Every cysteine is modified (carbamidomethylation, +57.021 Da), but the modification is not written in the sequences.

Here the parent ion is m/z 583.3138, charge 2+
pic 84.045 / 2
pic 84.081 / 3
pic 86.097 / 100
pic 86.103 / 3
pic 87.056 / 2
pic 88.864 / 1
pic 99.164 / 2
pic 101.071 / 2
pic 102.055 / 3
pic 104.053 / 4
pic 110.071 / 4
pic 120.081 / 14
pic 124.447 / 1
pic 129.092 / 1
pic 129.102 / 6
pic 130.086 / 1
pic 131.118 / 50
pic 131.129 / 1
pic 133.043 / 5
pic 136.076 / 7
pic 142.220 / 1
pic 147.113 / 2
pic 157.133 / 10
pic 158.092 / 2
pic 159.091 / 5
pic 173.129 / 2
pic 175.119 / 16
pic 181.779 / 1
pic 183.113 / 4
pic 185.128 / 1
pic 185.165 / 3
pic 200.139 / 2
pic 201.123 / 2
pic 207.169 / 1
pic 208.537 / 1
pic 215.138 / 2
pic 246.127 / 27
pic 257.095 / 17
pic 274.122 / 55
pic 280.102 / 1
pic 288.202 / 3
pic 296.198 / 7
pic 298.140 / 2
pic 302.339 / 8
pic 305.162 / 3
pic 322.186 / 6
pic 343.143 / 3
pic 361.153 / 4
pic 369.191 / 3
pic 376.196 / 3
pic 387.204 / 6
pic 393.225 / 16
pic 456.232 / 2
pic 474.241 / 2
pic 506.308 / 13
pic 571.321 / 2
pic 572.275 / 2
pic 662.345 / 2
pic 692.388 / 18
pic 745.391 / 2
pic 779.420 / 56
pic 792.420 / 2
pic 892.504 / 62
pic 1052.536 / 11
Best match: LCLSWIAFR 99%
Elemental formula: C55H84N14O12S; Mass error: +1.4 ppm; Share of listed intensity explained: 74%; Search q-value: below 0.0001; From protein: Alpha-10 giardin (QR46_2511, A0A132NTT8); Location: 169-177; Species: Giardia duodenalis; Measured neutral mass: 1164.613 Da; Order not fixed by the main ion series: none
Peak assignments: y1 +R at 175.119; y2 +F at 322.186; y3 +A at 393.225; y4 +I at 506.308; y5 +W at 692.388; y6 +S at 779.420; y7 +L at 892.504; y8 +C at 1052.536; b2 +LC at 274.122; b3 +L at 387.204; b4 +S at 474.241; y1-NH3 at 158.092; y2-NH3 at 305.162; y3-NH3 at 376.196; b3-H2O at 369.191; b4-H2O at 456.232; a2 at 246.127; int. IA-CO at 157.133; int. LS-CO at 173.129; int. LS-H2O at 183.113; int. IA at 185.128; int. LS at 201.123; int. CLS-H2O at 343.143; int. CLS at 361.153; imm(L/I) at 86.097; imm(F) at 120.081; imm(C(cam)) at 133.043; imm(W) at 159.091

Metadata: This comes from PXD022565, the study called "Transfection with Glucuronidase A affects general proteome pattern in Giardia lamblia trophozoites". Species sampled: Giardia duodenalis assemblage B. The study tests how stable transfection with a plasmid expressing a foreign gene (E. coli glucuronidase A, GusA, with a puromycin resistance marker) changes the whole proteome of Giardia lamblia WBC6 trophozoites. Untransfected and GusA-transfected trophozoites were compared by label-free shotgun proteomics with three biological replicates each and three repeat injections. Recorded for this sample: strain: WBC6; material: trophozoites; genotype: wild type (untransfected); medium: modified TYI-S-33. The digestion used trypsin. Instrument: Q Exactive HF; fragmentation: HCD.